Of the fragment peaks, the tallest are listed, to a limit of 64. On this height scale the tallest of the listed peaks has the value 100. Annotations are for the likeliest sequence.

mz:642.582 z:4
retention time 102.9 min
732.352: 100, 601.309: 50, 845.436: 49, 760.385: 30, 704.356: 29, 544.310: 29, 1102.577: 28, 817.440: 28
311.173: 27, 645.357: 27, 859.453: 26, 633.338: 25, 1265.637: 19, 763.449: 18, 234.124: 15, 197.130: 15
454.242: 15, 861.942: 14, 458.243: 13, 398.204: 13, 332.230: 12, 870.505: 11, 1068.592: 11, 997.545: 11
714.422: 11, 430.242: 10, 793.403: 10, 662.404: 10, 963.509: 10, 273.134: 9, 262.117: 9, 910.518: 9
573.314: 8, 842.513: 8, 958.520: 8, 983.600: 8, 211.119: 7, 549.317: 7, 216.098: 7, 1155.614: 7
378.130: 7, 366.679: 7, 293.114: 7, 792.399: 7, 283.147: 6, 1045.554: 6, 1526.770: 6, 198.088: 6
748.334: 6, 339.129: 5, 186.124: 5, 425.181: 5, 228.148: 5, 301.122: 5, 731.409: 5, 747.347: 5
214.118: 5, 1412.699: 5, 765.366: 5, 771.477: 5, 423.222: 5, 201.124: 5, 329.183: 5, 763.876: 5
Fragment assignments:
332.230  y3 +GKK
544.310  y5 +PD
645.357  y6 +T
760.385  y7 +D
859.453  y8 +V
958.520  y9 +V
1045.554  y10 +S
1102.577  y11 +G
1265.637  y12 +Y
1412.699  y13 +F
763.876  y14^2 +N
861.942  y16^2 +PV
228.148  b2 +AR
454.242  b4 +PE
601.309  b5 +F
732.352  b6 +M
366.679  b6^2
845.436  b7 +L
423.222  b7^2
211.119  b2-NH3
573.314  a5
704.356  a6
817.440  a7
186.124  GK internal
197.130  PV internal
214.118  VN internal
234.124  NF-CO internal
262.117  NF internal
311.173  PVN internal
398.204  PDGK internal
425.181  NFY internal
458.243  PVNF internal
Proposed sequence: ARPEFMLPVNFYGSVVDTPDGKK [99%]
Mods: none; Formula: C117H179N29O34S; Intensity explained: 70%; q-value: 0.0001; Source protein: Alpha-1,4 glucan phosphorylase (100144545, B2CMB5); Observed mass: 2566.299 Da; Order not shown by the fragments: A1-R2, P3-E4, P8-V9, P19-D20, G21-K23
Probably mixed in: QSASFTLNLFR, 2+, precursor 642.34. Ions: b2 216.098, y4 549.317, y5 662.404, y6 763.449, y7 910.518, y8 997.545, y9 1068.592, y10 1155.614

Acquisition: Species: Bombyx mori. Experimental condition: material: whole animal; time: egg, freshly laid (white); stage: egg. Peptides were generated by digestion with trypsin. Spectra were acquired by HCD fragmentation; the instrument was Orbitrap Exploris 480.